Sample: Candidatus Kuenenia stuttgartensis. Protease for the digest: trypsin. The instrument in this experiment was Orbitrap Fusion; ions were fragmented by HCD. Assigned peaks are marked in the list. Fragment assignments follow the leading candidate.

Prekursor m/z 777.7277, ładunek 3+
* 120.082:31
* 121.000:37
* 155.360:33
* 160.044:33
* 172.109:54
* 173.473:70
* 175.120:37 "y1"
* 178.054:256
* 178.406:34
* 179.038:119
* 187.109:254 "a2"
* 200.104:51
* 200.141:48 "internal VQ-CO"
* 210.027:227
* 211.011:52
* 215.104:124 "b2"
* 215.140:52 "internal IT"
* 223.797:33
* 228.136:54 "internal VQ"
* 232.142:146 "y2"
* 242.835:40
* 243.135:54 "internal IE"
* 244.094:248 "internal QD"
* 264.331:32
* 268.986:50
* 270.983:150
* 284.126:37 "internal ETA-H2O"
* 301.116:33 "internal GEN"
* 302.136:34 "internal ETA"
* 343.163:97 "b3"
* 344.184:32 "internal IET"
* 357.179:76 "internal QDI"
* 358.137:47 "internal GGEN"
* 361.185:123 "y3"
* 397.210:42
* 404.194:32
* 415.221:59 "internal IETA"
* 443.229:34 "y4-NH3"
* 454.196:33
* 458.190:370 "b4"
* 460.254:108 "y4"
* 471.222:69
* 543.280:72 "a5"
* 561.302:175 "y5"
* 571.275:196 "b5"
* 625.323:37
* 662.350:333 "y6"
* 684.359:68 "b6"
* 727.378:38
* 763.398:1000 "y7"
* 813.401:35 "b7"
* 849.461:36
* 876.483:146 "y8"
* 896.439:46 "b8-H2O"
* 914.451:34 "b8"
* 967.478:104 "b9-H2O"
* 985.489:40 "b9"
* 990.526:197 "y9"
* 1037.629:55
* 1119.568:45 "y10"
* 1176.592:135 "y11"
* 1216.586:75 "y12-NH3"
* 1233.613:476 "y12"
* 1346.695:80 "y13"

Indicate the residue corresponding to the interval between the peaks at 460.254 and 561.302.
The spacing of 101.048 matches threonine (T), whose residue mass is 101.048.

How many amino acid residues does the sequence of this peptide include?
It has 22 residues.

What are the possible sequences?
1. DVQDIIETAIGGENITTTVEGR - 0.99

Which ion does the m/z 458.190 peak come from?
The signal at m/z 458.190 is annotated b4: the first 4 residues (DVQD), charge 1+.

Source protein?
Cobalt-zinc-cadmium resistance protein CzcA (czcA, Q1Q4X2, Kuenenia stuttgartiensis), residues 757 to 778.

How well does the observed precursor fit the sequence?
Calculated m/z: 777.7273; error: +0.5 ppm.